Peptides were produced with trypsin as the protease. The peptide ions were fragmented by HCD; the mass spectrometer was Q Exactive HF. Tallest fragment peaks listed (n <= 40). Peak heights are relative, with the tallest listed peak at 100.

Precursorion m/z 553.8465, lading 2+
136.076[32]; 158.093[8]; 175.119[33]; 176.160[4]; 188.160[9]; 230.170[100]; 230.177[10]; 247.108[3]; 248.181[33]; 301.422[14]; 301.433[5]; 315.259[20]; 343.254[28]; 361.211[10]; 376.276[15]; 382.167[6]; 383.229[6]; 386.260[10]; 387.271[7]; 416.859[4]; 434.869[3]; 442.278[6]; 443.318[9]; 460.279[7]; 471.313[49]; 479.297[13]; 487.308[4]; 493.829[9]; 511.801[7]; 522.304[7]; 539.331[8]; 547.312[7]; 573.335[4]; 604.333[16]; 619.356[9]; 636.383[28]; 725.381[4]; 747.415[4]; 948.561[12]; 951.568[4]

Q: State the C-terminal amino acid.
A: Residue: arginine (R).

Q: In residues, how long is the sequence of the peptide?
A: 8 amino acid residues.

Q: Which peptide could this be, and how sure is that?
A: (tmt)-LQPPPLGR
Certainty: 99%

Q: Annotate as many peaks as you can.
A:
y1-NH3: 158.093
y1: 175.119
cleaved tag: 230.170
a1: 315.259
b1: 343.254
y4: 442.278
a2: 443.318
b2: 471.313
y5-NH3: 522.304
y5: 539.331
y6-NH3: 619.356
y6: 636.383
y7-NH3: 747.415

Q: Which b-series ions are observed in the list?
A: b1 and b2.

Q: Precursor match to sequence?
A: Using the theoretical m/z of 553.8478, one obtains an error of -2.4 ppm.

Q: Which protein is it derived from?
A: ETS domain-containing transcription factor ERF (Erf, P70459), residues 379 to 386.